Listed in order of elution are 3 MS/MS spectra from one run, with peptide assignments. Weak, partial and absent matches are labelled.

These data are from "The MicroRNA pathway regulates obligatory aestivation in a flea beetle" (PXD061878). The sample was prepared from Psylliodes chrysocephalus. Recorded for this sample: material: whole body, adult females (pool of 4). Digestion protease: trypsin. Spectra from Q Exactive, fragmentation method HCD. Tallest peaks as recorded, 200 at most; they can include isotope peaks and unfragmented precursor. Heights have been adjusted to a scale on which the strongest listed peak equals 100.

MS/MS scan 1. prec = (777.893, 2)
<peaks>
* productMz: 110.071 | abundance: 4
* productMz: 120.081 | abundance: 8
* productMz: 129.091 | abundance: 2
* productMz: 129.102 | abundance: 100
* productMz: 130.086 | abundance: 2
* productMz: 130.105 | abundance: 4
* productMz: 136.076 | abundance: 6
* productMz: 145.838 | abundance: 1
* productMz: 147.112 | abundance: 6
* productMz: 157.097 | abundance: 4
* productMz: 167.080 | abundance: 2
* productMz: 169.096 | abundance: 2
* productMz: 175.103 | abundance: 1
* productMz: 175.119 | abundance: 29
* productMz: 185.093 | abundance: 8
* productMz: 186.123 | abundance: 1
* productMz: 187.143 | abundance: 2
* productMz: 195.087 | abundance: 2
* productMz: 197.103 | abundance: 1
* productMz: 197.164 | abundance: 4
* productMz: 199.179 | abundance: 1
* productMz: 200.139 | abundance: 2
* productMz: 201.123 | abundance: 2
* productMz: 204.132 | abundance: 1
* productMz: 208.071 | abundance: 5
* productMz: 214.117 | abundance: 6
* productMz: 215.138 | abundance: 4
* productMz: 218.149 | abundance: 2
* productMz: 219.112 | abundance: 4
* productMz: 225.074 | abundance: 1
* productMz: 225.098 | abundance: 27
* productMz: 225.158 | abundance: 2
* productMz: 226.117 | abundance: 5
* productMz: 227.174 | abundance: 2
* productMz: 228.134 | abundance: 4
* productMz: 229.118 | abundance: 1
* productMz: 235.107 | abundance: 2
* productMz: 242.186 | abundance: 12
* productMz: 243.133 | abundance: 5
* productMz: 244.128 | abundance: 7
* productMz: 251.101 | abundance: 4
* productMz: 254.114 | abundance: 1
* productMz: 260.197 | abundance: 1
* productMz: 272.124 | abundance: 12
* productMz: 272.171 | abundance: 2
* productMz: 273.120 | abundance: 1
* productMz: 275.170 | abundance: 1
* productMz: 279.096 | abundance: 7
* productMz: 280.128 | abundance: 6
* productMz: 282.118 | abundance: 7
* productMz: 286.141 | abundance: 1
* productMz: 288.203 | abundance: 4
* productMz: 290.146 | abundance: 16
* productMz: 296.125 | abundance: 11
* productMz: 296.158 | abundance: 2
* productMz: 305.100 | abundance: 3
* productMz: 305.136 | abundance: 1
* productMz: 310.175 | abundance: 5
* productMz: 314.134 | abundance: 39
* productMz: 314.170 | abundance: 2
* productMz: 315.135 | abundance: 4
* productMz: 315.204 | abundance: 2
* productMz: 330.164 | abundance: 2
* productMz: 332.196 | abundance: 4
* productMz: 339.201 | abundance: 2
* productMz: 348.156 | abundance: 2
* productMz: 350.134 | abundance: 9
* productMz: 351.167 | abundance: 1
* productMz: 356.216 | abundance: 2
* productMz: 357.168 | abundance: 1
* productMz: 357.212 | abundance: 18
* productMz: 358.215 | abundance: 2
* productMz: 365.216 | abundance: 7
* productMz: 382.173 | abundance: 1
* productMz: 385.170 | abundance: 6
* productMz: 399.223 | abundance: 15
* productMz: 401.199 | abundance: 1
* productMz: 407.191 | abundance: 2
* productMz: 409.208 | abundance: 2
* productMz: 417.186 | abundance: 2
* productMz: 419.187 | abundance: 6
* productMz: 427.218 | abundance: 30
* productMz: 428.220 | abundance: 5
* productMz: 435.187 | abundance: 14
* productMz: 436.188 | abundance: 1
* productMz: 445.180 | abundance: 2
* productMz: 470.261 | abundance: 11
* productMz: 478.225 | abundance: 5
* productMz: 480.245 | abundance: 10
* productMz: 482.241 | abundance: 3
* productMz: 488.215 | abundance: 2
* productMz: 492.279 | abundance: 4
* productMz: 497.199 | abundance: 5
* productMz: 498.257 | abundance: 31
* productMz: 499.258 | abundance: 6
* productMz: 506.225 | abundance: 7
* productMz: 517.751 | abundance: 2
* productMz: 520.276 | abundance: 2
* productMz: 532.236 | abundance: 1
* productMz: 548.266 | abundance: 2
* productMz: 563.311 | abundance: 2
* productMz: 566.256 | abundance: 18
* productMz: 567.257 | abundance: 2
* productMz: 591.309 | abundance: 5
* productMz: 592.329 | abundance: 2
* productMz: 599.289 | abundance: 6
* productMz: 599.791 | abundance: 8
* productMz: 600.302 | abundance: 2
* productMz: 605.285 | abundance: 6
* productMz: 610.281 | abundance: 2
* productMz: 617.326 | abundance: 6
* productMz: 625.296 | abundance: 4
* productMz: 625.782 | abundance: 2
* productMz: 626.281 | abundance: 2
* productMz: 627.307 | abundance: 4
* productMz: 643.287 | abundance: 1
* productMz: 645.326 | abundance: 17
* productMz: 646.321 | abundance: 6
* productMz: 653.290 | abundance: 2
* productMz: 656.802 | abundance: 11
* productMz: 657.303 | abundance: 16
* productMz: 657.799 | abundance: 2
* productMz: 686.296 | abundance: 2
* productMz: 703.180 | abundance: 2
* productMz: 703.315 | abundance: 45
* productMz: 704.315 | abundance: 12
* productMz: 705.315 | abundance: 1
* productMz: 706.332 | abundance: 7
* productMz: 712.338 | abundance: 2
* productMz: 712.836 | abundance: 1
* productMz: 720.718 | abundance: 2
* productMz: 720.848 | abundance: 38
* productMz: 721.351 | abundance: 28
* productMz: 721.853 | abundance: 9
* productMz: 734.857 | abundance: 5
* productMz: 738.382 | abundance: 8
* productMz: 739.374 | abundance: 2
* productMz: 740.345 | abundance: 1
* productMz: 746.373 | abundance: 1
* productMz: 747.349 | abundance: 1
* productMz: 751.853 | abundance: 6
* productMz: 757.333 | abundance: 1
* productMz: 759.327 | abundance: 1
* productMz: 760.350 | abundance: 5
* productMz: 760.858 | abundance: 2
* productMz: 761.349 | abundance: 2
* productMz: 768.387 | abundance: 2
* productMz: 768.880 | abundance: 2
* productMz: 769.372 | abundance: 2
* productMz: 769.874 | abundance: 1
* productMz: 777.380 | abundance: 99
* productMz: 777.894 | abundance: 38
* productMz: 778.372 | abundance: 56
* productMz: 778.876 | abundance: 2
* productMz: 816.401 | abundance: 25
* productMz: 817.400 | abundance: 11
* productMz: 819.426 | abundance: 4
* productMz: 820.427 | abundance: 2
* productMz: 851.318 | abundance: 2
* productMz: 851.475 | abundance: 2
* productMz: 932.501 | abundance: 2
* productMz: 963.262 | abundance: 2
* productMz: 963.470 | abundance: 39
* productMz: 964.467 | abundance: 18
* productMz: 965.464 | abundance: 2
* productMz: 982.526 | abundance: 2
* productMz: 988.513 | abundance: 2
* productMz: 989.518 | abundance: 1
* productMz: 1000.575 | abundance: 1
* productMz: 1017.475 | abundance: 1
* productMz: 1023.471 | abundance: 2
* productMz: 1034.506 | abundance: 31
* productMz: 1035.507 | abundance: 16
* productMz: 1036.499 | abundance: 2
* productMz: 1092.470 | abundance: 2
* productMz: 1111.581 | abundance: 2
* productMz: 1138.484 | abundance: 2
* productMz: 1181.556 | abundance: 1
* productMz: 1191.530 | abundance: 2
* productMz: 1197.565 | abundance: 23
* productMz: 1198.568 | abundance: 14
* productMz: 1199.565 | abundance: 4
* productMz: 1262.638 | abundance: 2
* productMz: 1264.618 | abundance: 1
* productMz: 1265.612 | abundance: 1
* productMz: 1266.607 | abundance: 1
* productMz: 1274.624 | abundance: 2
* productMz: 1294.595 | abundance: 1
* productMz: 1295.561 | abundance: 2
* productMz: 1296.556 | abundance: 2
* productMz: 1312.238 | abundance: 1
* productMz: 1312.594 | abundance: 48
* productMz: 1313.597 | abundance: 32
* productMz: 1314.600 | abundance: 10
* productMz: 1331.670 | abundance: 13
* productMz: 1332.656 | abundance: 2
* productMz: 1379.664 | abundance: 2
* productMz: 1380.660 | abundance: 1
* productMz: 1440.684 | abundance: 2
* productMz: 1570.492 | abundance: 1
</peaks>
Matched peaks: 175.119 y(1) | 290.146 y(2) | 419.187 y(3) | 566.256 y(4) | 703.315 y(5) | 816.401 y(6) | 963.470 y(7) | 482.241 y(7)^2 | 1034.506 y(8) | 517.751 y(8)^2 | 1197.565 y(9) | 599.289 y(9)^2 | 1312.594 y(10) | 656.802 y(10)^2 | 1440.684 y(11) | 720.848 y(11)^2 | 242.186 b(2) | 357.212 b(3) | 520.276 b(4) | 591.309 b(5) | 738.382 b(6) | 1379.664 b(11) | 273.120 y(2)-17 | 686.296 y(5)-17 | 1017.475 y(8)-17 | 1294.595 y(10)-18 | 1295.561 y(10)-17 | 712.338 y(11)-17^2 | 225.158 b(2)-17 | 339.201 b(3)-18 | 492.279 a(4) | 768.387 p-18^2 | 219.112 internal AF | 235.107 internal YA | 244.128 internal KD | 251.101 internal DY-28 | 279.096 internal DY | 332.196 internal AFI | 350.134 internal DYA | 382.173 internal YAF | 407.191 internal KDY | 497.199 internal DYAF | 110.071 imm(H) | 120.081 imm(F) | 136.076 imm(Y) | 358.215 b(3) M+1 | 567.257 y(4) M+1 | 599.791 y(9)^2 M+1 | 657.303 y(10)^2 M+1 | 657.799 y(10)^2 M+2 | 704.315 y(5) M+1 | 705.315 y(5) M+2 | 712.836 y(11)-17^2 M+1 | 721.351 y(11)^2 M+1 | 721.853 y(11)^2 M+2 | 817.400 y(6) M+1 | 964.467 y(7) M+1 | 965.464 y(7) M+2 | 1035.507 y(8) M+1 | 1198.568 y(9) M+1 | 1199.565 y(9) M+2 | 1296.556 y(10)-17 M+1 | 1313.597 y(10) M+1 | 1314.600 y(10) M+2 | 1380.660 b(11) M+1
Assignment: IKDYAFIHFEDR selected as M+1
Assignment confidence: high
Modified residues: none
Molecular formula: C73H104N18O20

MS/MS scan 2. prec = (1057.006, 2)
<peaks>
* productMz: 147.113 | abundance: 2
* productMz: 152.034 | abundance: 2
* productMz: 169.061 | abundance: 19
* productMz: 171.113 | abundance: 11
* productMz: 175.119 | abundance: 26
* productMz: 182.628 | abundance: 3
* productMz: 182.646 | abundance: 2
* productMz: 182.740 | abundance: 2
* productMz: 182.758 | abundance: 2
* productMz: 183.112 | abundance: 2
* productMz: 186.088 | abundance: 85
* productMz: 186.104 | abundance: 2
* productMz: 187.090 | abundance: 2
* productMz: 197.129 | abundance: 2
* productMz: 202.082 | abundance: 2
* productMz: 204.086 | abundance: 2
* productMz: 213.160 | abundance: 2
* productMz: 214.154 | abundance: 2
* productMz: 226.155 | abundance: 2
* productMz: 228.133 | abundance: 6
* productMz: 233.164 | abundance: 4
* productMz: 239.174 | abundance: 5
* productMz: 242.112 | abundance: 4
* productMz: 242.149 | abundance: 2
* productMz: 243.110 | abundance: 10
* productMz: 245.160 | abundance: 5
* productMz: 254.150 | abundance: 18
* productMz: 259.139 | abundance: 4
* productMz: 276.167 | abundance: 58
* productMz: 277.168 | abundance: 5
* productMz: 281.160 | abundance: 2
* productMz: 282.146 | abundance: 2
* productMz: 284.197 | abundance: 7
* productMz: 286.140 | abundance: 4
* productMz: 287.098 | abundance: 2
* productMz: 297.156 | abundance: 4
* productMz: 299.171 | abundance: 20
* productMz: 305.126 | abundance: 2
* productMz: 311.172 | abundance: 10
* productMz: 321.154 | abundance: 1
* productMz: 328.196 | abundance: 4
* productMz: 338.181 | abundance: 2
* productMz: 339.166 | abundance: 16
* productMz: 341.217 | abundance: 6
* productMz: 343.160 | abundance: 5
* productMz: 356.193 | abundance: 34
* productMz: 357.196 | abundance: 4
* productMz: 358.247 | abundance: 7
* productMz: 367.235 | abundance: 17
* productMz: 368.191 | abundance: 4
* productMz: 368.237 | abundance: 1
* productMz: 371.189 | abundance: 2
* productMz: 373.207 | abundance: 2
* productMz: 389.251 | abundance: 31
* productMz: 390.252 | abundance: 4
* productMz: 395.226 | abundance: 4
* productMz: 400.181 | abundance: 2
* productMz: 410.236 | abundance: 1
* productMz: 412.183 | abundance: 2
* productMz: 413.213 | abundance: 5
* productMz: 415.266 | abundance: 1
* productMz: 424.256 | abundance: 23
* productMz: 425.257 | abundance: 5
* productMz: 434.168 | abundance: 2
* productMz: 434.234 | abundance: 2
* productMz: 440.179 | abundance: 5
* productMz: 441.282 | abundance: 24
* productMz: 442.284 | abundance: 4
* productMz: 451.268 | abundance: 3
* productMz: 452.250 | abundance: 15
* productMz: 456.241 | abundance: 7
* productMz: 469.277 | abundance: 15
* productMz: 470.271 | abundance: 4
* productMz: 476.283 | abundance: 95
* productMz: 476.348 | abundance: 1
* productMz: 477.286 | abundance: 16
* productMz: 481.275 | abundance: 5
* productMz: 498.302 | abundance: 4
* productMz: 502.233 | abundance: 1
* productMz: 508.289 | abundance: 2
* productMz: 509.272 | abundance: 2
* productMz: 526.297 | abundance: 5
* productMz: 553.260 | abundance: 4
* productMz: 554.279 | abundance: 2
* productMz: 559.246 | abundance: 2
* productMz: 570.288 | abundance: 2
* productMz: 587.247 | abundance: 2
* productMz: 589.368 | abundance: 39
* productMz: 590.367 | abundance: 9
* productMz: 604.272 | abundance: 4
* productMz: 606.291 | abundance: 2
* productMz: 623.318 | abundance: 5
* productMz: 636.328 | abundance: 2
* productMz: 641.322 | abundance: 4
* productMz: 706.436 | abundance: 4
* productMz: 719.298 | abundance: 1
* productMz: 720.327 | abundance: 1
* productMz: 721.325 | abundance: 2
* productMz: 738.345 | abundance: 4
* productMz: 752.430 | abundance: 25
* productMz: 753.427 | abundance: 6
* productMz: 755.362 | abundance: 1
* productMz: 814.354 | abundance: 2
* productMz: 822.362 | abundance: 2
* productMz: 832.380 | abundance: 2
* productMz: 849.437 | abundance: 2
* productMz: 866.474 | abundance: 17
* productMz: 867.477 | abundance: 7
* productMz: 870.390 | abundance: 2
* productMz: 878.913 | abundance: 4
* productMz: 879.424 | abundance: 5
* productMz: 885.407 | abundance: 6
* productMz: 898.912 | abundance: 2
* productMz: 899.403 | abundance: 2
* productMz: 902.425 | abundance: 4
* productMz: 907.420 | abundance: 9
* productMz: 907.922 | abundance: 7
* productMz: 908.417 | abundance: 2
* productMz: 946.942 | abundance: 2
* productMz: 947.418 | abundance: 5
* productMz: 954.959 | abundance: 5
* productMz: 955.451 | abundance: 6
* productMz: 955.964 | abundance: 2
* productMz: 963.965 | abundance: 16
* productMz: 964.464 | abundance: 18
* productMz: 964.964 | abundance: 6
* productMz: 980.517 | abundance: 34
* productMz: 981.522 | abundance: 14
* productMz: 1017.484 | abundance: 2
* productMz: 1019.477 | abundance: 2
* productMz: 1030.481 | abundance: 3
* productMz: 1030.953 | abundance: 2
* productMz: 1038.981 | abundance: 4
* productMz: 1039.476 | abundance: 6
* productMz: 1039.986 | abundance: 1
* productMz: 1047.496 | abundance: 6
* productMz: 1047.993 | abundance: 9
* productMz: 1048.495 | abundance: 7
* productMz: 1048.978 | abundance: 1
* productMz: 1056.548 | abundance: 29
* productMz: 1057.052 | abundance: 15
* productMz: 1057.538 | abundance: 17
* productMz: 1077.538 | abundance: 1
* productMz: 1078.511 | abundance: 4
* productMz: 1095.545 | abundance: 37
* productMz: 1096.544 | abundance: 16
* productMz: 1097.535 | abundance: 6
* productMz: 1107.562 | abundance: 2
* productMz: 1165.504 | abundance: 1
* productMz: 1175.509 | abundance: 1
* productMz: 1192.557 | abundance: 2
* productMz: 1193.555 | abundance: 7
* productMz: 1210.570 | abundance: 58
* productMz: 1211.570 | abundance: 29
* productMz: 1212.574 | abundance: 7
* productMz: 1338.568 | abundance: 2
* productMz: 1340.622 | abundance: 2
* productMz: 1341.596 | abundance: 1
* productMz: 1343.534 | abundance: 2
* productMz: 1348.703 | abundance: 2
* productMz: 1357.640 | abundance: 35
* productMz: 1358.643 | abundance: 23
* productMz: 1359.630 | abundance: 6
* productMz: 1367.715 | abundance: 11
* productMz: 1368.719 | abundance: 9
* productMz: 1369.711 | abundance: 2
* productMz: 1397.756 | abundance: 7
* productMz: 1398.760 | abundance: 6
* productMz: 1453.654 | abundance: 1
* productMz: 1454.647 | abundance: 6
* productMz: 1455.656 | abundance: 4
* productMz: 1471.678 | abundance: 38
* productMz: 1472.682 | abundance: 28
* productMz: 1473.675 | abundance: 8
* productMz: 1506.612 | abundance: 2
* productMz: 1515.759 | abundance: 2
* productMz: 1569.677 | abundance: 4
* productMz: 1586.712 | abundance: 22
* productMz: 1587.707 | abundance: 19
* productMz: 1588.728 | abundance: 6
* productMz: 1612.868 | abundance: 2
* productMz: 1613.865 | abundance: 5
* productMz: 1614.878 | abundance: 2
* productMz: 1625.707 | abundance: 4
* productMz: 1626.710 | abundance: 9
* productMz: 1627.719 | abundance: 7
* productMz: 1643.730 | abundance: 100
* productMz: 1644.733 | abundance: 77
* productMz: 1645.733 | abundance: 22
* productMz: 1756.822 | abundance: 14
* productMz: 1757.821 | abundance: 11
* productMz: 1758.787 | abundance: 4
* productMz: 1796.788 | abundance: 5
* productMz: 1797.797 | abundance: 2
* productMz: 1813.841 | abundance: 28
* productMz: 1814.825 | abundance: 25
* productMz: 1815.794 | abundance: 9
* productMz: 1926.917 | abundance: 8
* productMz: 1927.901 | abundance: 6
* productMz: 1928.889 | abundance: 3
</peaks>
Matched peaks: 175.119 y(1) | 276.167 y(2) | 389.251 y(3) | 476.283 y(4) | 589.368 y(5) | 752.430 y(6) | 866.474 y(7) | 980.517 y(8) | 1095.545 y(9) | 1210.570 y(10) | 1357.640 y(11) | 1471.678 y(12) | 1586.712 y(13) | 1643.730 y(14) | 822.362 y(14)^2 | 1756.822 y(15) | 878.913 y(15)^2 | 1813.841 y(16) | 907.420 y(16)^2 | 1926.917 y(17) | 963.965 y(17)^2 | 186.088 b(2) | 299.171 b(3) | 356.193 b(4) | 469.277 b(5) | 526.297 b(6) | 641.322 b(7) | 755.362 b(8) | 259.139 y(2)-17 | 1077.538 y(9)-18 | 1078.511 y(9)-17 | 1192.557 y(10)-18 | 1340.622 y(11)-17 | 1454.647 y(12)-17 | 1569.677 y(13)-17 | 1625.707 y(14)-18 | 1626.710 y(14)-17 | 870.390 y(15)-17^2 | 898.912 y(16)-17^2 | 954.959 y(17)-18^2 | 955.451 y(17)-17^2 | 1019.477 y(18)-17^2 | 169.061 b(2)-17 | 281.160 b(3)-18 | 282.146 b(3)-17 | 338.181 b(4)-18 | 339.166 b(4)-17 | 451.268 b(5)-18 | 452.250 b(5)-17 | 508.289 b(6)-18 | 509.272 b(6)-17 | 623.318 b(7)-18 | 738.345 b(8)-17 | 885.407 b(9)-17 | 1506.612 b(14)-17 | 328.196 a(4) | 441.282 a(5) | 498.302 a(6) | 1047.496 p-18^2 | 1047.993 p-17^2 | 171.113 internal LG | 214.154 internal QL-28 | 228.133 internal GLG | 242.149 internal QL | 284.197 internal LGL | 286.140 internal LGD | 287.098 internal GDN | 341.217 internal LGLG | 343.160 internal GLGD | 400.181 internal LGDN | 434.168 internal GDNF | 187.090 b(2) M+1 | 277.168 y(2) M+1 | 357.196 b(4) M+1 | 390.252 y(3) M+1 | 442.284 a(5) M+1 | 477.286 y(4) M+1 | 590.367 y(5) M+1 | 753.427 y(6) M+1 | 867.477 y(7) M+1 | 907.922 y(16)^2 M+1 | 908.417 y(16)^2 M+2 | 964.464 y(17)^2 M+1 | 964.964 y(17)^2 M+2 | 981.522 y(8) M+1 | 1048.495 p-17^2 M+1 | 1096.544 y(9) M+1 | 1193.555 y(10)-18 M+1 | 1211.570 y(10) M+1 | 1212.574 y(10) M+2 | 1358.643 y(11) M+1 | 1455.656 y(12)-17 M+1 | 1472.682 y(12) M+1 | 1473.675 y(12) M+2 | 1587.707 y(13) M+1 | 1627.719 y(14)-17 M+1 | 1644.733 y(14) M+1 | 1645.733 y(14) M+2 | 1757.821 y(15) M+1
Assignment: GQLGLGDNFDDNNYLSITR selected as M+1
Assignment confidence: high
Modified residues: none
Molecular formula: C90H138N26O33

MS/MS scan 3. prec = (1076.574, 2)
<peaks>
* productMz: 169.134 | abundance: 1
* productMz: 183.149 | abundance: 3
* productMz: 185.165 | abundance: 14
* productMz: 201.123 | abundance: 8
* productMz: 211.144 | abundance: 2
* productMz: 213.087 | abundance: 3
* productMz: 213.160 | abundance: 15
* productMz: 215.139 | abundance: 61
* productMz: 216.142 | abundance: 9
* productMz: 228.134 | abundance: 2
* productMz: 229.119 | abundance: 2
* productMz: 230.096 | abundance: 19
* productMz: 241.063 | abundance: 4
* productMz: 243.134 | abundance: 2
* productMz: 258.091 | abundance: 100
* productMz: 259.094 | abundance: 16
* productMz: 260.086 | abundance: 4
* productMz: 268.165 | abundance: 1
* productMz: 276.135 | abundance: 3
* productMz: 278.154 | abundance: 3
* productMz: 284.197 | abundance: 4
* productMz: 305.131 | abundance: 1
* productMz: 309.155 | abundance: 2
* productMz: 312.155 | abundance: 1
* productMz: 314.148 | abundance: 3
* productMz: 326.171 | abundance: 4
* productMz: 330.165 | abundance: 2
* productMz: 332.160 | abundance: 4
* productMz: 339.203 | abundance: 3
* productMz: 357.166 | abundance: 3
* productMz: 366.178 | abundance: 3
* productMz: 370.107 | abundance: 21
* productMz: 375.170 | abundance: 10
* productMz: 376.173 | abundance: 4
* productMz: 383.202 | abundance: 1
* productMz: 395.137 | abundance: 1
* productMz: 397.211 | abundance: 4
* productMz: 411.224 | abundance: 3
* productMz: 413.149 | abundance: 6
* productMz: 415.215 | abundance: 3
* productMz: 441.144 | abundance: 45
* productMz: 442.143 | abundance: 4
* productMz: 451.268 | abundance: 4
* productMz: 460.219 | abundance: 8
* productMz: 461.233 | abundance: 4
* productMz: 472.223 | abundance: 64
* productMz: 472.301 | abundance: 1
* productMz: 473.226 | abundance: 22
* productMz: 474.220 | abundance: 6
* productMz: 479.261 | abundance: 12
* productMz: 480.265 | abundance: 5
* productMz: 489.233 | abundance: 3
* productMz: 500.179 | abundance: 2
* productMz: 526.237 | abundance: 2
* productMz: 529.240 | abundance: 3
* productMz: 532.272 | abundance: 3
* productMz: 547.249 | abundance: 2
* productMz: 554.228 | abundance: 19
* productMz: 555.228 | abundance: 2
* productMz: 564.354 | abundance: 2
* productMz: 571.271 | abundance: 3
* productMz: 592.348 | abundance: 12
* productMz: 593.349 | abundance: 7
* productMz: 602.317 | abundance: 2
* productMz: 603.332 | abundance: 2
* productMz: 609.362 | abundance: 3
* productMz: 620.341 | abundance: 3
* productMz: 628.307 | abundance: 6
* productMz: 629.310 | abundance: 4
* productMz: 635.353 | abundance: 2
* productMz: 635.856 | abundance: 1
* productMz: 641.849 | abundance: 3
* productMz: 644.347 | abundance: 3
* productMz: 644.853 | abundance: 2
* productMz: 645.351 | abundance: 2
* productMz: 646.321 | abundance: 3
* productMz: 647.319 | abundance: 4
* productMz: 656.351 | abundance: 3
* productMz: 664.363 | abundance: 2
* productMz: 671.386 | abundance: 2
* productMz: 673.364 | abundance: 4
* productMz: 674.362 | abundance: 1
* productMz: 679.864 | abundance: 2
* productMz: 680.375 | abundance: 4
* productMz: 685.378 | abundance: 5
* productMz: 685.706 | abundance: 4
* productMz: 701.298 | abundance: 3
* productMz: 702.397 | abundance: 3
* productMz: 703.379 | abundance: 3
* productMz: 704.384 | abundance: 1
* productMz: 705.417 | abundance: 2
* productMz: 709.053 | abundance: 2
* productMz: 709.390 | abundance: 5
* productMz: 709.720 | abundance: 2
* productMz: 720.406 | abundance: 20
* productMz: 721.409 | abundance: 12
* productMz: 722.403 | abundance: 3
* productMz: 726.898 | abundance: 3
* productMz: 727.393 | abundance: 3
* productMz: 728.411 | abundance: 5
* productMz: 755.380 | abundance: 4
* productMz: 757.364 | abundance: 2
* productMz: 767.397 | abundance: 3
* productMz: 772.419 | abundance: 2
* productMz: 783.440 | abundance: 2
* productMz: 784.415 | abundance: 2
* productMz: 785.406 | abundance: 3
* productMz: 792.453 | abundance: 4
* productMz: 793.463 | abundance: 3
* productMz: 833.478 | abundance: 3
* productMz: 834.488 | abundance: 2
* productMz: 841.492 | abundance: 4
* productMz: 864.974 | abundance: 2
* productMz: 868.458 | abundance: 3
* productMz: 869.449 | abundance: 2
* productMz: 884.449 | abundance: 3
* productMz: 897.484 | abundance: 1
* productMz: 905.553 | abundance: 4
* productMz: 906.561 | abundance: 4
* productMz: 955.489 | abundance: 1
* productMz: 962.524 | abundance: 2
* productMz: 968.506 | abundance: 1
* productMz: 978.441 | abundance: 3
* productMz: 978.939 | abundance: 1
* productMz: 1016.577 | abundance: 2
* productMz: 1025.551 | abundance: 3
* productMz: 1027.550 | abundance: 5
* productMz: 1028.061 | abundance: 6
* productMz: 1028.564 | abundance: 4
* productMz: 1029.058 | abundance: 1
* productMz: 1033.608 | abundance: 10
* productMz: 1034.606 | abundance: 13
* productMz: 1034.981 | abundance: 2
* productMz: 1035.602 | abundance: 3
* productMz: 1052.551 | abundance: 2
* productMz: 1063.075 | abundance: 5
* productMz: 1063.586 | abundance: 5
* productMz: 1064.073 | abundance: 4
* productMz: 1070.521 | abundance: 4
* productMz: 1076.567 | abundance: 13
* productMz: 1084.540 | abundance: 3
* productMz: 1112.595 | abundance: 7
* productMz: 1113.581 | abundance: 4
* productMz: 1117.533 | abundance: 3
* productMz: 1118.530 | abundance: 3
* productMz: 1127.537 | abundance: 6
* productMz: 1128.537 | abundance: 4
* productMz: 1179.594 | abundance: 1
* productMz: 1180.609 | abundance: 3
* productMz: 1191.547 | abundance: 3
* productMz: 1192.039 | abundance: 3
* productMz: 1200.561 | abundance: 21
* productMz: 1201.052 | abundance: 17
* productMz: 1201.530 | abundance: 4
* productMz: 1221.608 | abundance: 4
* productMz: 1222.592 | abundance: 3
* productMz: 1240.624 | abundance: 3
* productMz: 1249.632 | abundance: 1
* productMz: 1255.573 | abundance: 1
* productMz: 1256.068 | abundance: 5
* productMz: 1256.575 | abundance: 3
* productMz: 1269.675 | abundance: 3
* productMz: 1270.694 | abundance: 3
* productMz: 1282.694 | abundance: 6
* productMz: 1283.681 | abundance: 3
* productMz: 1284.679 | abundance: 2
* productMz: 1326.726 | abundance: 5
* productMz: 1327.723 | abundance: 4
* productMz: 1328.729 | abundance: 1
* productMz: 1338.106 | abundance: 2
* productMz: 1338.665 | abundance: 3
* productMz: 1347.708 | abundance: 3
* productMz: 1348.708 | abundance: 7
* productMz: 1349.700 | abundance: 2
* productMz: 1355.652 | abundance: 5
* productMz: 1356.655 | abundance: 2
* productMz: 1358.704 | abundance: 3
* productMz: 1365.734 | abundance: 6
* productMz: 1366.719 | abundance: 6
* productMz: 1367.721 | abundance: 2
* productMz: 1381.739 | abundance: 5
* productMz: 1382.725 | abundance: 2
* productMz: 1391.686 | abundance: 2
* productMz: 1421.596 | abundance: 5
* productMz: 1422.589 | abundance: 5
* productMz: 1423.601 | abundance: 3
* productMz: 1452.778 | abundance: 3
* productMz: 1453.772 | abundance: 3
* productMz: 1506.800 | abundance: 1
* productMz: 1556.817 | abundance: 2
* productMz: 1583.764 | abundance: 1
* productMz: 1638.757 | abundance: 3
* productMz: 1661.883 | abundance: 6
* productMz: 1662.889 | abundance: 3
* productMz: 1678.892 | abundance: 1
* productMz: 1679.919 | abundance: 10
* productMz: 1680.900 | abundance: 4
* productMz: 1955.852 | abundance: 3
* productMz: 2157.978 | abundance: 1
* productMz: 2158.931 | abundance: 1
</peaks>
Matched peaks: 215.139 y(2) | 375.170 y(3) | 472.223 y(4) | 1117.533 y(10) | 201.123 b(2) | 792.453 b(9) | 905.553 b(10) | 1034.606 b(11) | 1365.734 b(14) | 1679.919 b(17) | 1016.577 b(11)-18 | 1347.708 b(14)-18 | 1348.708 b(14)-17 | 1661.883 b(17)-18 | 228.134 internal GGI | 268.165 internal LPG | 284.197 internal GII | 309.155 internal PGPG | 314.148 internal PSF-18 | 332.160 internal PSF | 366.178 internal PGPGG | 460.219 internal PSFQ | 479.261 internal PGPGGI | 547.249 internal PSFQS | 646.321 internal PSFQSV | 216.142 y(2) M+1 | 376.173 y(3) M+1 | 473.226 y(4) M+1 | 480.265 internal PGPGGI M+1 | 647.319 internal PSFQSV M+1 | 793.463 b(9) M+1 | 906.561 b(10) M+1 | 1035.602 b(11) M+1 | 1118.530 y(10) M+1 | 1349.700 b(14)-17 M+1 | 1662.889 b(17)-18 M+1
Assignment: SLLPGPGGIIQ(+0.98)PSFQSVPC(+57.02)PV selected as M+1
Assignment confidence: very low
Also possible: SLLPGPGGIIQPSFQSVPC(+57.02)PV selected as M+2 (very low); SLLPGPGGIIQPSFQ(+0.98)SVPC(+57.02)PV selected as M+1 (very low)
The 1 Da shift has two readings: isotope or deamidation.